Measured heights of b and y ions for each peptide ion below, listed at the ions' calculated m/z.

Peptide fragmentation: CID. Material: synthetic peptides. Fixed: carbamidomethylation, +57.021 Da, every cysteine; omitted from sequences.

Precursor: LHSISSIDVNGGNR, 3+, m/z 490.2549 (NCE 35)
145.0846	1	y2++
175.1190	219	y1
202.1060	17	y4++
226.1368	27	b4++
251.1503	83	b2
259.1275	119	y5++
289.1619	51	y2
308.6617	111	y6++
313.1689	30	b6++
338.1823	63	b3
346.1833	211	y3
366.1752	191	y7++
369.7109	250	b7++
403.2048	680	y4
422.7172	109	y8++
427.2243	568	b8++
451.2664	86	b4
466.2332	137	y9++
476.7585	665	b9++
517.2477	999	y5
533.7800	351	b10++
538.2984	63	b5
562.2908	187	b11++
566.2913	24	y11++
609.8073	43	y12++
616.3162	162	y6
625.3304	180	b6
647.8229	165	b13++
678.3367	47	y13++
731.3431	211	y7
738.4145	208	b7
844.4272	11	y8
853.4414	393	b8
931.4592	2	y9
952.5098	79	b9
1018.4912	1	y10
1066.5527	1	b10
1131.5753	2	y11

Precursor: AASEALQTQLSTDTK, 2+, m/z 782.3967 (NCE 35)
230.1135	19	b3
248.1605	143	y2
359.1561	46	b4
363.1874	132	y3
430.1932	149	b5
447.2324	17	y8++
464.2351	485	y4
511.2617	8	y9++
543.2773	326	b6
551.2672	988	y5
567.8037	224	y10++
603.3223	38	y11++
664.3512	572	y6
667.8436	145	y12++
671.3359	333	b7
711.3596	301	y13++
746.8781	150	y14++
792.4098	295	y7
893.4575	999	y8
900.4421	324	b9
1013.5262	652	b10
1021.5161	959	y9
1100.5582	348	b11
1134.6001	536	y10
1201.6060	74	b12
1205.6372	236	y11
1316.6328	202	b13
1334.6798	13	y12
1417.6805	152	b14
1421.7118	26	y13

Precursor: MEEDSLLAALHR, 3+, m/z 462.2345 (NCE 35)
156.5926	2	y2++
175.1190	22	y1
213.1346	8	y3++
248.6532	22	y4++
261.0904	153	b2
284.1717	40	y5++
312.1779	78	y2
340.7137	30	y6++
390.1329	12	b3
397.2558	20	y7++
425.2619	70	y3
440.7718	66	y8++
496.2990	102	y4
498.2853	82	y9++
505.1599	14	b4
562.8066	999	y10++
567.3362	119	y5
592.1919	27	b5
605.7922	27	b11++
627.3279	679	y11++
680.4202	28	y6
705.2760	81	b6
793.5043	3	y7
818.3600	29	b7
880.5363	2	y8
889.3972	9	b8
960.4343	21	b9

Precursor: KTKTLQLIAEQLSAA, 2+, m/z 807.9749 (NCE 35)
230.1499	5	b2
248.1241	6	y3
358.2449	39	b3
361.2082	31	y4
407.2633	6	b7++
459.2926	18	b4
463.8053	13	b8++
489.2667	73	y5
499.3239	14	b9++
563.8452	44	b10++
572.3766	151	b5
618.3093	102	y6
627.8745	295	b11++
684.4165	247	b12++
689.3464	199	y7
693.4036	39	y13++
700.4352	229	b6
727.9325	641	b13++
743.9274	71	y14++
763.4510	560	b14++
802.4305	1	y8
813.5193	239	b7
915.5146	56	y9
926.6033	999	b8
997.6404	372	b9
1043.5731	48	y10
1126.6830	344	b10
1156.6572	23	y11
1254.7416	206	b11
1257.7048	9	y12
1367.8257	81	b12
1385.7998	31	y13
1454.8577	6	b13
1486.8475	34	y14

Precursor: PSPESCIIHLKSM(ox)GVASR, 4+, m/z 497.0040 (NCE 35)
167.0977	9	y3++
175.1190	6	y1
185.0921	346	b2
245.1426	6	y5++
262.1510	7	y2
282.1448	5	b3
284.4850	1	y8+++
318.6603	4	y6++
322.1797	6	y9+++
333.1881	47	y3
362.1763	23	y7++
367.8660	95	y10+++
405.5606	55	y11+++
411.1874	30	b4
421.5569	13	b11+++
426.2238	50	y8++
432.2565	14	y4
443.2553	16	y12+++
450.5676	11	b12+++
482.7658	128	y9++
489.2780	45	y5
499.5794	1	b13+++
511.2422	15	b9++
518.5865	6	b14+++
525.6096	201	y14+++
551.2953	375	y10++
551.6093	375	b15+++
567.7842	31	b10++
568.6238	102	y15+++
575.2884	11	b16+++
600.9747	17	y16+++
604.2991	18	b17+++
607.8373	168	y11++
629.9854	999	y17+++
631.8317	42	b11++
636.3134	44	y6
658.2501	35	b6
664.3794	43	y12++
675.3477	3	b12++
723.3454	56	y7
744.3947	42	y13++
771.3342	62	b7
777.3762	3	b14++
787.9107	315	y14++
851.4404	21	y8
852.4320	86	y15++
862.4290	2	b16++
884.4182	6	b8
964.5244	6	y9
1101.5834	2	y10

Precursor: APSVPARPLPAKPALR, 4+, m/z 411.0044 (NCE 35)
169.0972	160	b2
175.1190	12	y1
180.1237	1	y3++
195.4675	2	y5+++
219.1465	2	y6+++
228.6501	173	y4++
251.4974	4	y7+++
256.1292	14	b3
288.2030	24	y2
289.1921	7	y8+++
292.6976	7	y5++
321.5430	6	y9+++
328.2161	6	y6++
340.1979	11	b7++
355.1976	37	b4
359.2401	31	y3
373.5768	9	y10+++
376.7425	23	y7++
388.7243	27	b8++
395.9083	64	b12+++
397.2558	10	y11+++
428.2592	6	b13+++
429.6067	665	y12+++
433.2845	4	y8++
445.2664	13	b9++
452.2504	6	b5
456.2929	189	y4
462.6295	79	y13+++
481.8109	15	y9++
489.6329	7	b15+++
493.7927	48	b10++
523.9911	999	y15+++
529.3113	73	b11++
559.8615	31	y10++
584.3879	6	y5
593.3588	21	b12++
595.3800	10	y11++
643.9064	230	y12++
655.4250	2	y6
677.4037	1	b14++
679.3886	1	b7
693.4406	18	y13++
736.9567	9	y14++
752.4777	2	y7
889.5254	11	b9
962.6146	1	y9
986.5782	2	b10
1057.6152	4	b11

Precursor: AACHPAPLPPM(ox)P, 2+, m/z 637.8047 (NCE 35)
263.1060	12	y2
303.1122	1	b3
353.1605	1	b7++
360.1588	57	y3
409.7025	10	b8++
440.1711	32	b4
457.2115	657	y4
458.2289	169	b9++
486.7522	11	y9++
506.7553	27	b10++
566.7675	51	y10++
570.2956	4	y5
580.2730	999	b11++
602.2861	40	y11++
608.2609	89	b6
667.3484	56	y6
705.3137	5	b7
738.3855	6	y7
818.3978	622	b8
835.4382	34	y8
915.4506	44	b9
972.4971	6	y9
1012.5033	12	b10
1132.5278	2	y10
1159.5387	88	b11

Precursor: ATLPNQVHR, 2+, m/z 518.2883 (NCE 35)
173.0921	12	b2
175.1190	42	y1
270.1561	2	y4++
286.1761	4	b3
312.1779	80	y2
327.1775	9	y5++
375.7039	999	y6++
383.2289	2	b4
411.2463	44	y3
432.2459	509	y7++
482.7698	33	y8++
539.3049	25	y4
625.3304	12	b6
653.3478	34	y5
724.3988	19	b7
750.4006	545	y6
861.4577	43	b8
863.4846	30	y7
964.5323	1	y8

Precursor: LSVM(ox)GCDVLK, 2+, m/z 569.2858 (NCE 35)
201.1234	39	b2
260.1969	54	y2
300.1918	22	b3
359.2653	61	y3
419.6935	105	y7++
447.2272	126	b4
469.2277	999	y8++
474.2922	45	y4
504.2487	66	b5
512.7437	180	y9++
634.3229	48	y5
664.2793	12	b6
691.3444	522	y6
779.3062	51	b7
838.3798	529	y7
878.3746	40	b8
937.4482	171	y8
991.4587	64	b9
1024.4802	88	y9

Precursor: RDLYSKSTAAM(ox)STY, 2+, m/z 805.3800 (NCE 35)
272.1353	80	b2
283.1288	559	y2
370.1609	23	y3
385.2194	386	b3
476.2484	31	b8++
488.2262	50	y9++
517.1963	150	y4
547.2855	15	b10++
548.2827	605	b4
613.2739	26	y11++
620.8032	229	b11++
635.3148	379	b5
659.2705	214	y6
664.3192	254	b12++
669.8159	118	y12++
714.8430	778	b13++
727.3294	11	y13++
760.3182	220	y7
763.4097	999	b6
847.3502	142	y8
850.4418	94	b7
951.4894	254	b8
975.4452	139	y9
1022.5266	474	b9
1062.4772	109	y10
1093.5636	499	b10
1225.5405	60	y11
1240.5990	85	b11
1338.6246	59	y12
1428.6787	9	b13
1453.6515	17	y13

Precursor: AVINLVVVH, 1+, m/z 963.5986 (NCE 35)
284.1969	12	b3
354.2136	150	y3
398.2398	164	b4
453.2820	114	y4
511.3239	238	b5
566.3661	20	y5
610.3923	619	b6
680.4090	85	y6
709.4607	999	b7
793.4930	84	y7
808.5291	579	b8
892.5615	13	y8

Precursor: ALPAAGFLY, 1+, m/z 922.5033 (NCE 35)
282.1812	3	b3
295.1652	3	y2
353.2183	12	b4
424.2554	30	b5
442.2336	8	y3
481.2769	24	b6
499.2551	14	y4
570.2922	51	y5
628.3453	385	b7
641.3293	5	y6
738.3821	480	y7
741.4294	999	b8
851.4662	2	y8